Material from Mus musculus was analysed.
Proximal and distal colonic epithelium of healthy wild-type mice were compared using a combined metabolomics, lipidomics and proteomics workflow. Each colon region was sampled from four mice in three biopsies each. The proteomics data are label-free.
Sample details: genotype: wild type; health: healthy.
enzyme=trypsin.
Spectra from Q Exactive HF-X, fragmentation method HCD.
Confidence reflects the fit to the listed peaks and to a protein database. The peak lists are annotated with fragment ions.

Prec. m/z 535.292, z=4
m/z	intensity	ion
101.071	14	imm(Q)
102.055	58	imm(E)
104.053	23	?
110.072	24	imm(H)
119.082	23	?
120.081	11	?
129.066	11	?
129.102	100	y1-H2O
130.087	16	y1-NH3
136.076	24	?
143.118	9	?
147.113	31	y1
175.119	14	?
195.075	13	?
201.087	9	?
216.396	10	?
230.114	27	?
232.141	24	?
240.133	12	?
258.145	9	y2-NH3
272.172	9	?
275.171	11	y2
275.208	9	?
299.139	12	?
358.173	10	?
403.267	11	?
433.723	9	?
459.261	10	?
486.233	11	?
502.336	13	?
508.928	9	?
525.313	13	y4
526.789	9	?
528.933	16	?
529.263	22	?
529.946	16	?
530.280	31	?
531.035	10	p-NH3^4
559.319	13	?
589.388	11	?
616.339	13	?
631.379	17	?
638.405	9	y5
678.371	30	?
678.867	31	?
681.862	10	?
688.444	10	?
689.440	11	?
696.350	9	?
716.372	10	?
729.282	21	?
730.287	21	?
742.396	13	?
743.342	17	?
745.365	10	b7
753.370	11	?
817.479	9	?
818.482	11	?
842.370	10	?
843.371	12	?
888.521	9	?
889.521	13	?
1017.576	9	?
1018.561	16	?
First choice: KLEATSDEKQQEIIHLQK (prob. 90%)
PTMs: none | Elemental formula: C92H156N26O32 | Calculated monoisotopic mass: 2137.1379 Da | Backbone bonds with an ion: 5 of 17 | Source protein: GRIP and coiled-coil domain-containing protein 2 (Gcc2, Q8CHG3) | Position in protein: 203-220
Apparently also in the isolation window: TQQQVEAEVSNIKK (3+), giving b2 230.114, y2 275.208, b3 358.173, b4 486.233, y4 502.336, y7 817.479